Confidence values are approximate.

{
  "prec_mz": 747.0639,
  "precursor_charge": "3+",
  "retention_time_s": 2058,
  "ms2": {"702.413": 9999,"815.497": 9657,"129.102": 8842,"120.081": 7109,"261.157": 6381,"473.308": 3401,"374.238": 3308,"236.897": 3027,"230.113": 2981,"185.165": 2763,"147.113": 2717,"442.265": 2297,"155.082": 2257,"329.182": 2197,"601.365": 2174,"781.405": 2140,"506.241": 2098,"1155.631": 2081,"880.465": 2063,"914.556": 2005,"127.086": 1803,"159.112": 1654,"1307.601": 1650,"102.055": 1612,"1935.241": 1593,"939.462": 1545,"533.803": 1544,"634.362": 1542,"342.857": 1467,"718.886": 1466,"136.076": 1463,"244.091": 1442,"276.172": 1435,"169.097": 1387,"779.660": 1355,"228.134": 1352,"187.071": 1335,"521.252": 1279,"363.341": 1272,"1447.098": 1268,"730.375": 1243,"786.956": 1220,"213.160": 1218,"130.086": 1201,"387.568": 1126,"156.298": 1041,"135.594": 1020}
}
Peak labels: y1 (147.113); y2 (261.157); y3 (374.238); y4 (473.308); y5 (601.365); y6 (702.413); y7 (815.497); y8 (914.556); b2 (276.172); b4 (521.252); b6 (781.405); b7 (880.465); y1-H2O (129.102); y1-NH3 (130.086); y11-H2O (1155.631); b12-H2O (1307.601); internal LV-CO (185.165); internal GE (187.071); internal LV (213.160); internal QV (228.134); internal TQ (230.113); internal GEG (244.091); internal TQV (329.182); internal VITQ (442.265); internal NMFL (506.241); immonium E (102.055); immonium F (120.081)
Leading candidate: FKNMFLVGEGDSVITQVLNK [99%]
Mods: none
Theoretical neutral mass: 2238.1718 Da
Error: -0.9 ppm
Intensity explained: 74%
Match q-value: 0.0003
From protein: PC4 and SFRS1-interacting protein (PSIP1, O75475)
Position in protein: 423-442
Taxon: Homo sapiens
Stretches of unproven order: F1-K2, N3-M4, F5-L6, G8-S12

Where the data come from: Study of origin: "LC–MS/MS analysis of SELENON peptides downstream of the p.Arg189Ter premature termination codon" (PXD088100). Material from Homo sapiens was analysed. Sample conditions: strain: HEK293; material: cultured cells; genotype: expressing wild-type SELENON (FLAG-tagged); treatment: sodium selenite; dose: 1 µM; extract: whole-cell lysate, gel-separated. Digestion of the proteins employed trypsin. Note that the data were acquired on Q Exactive with HCD fragmentation.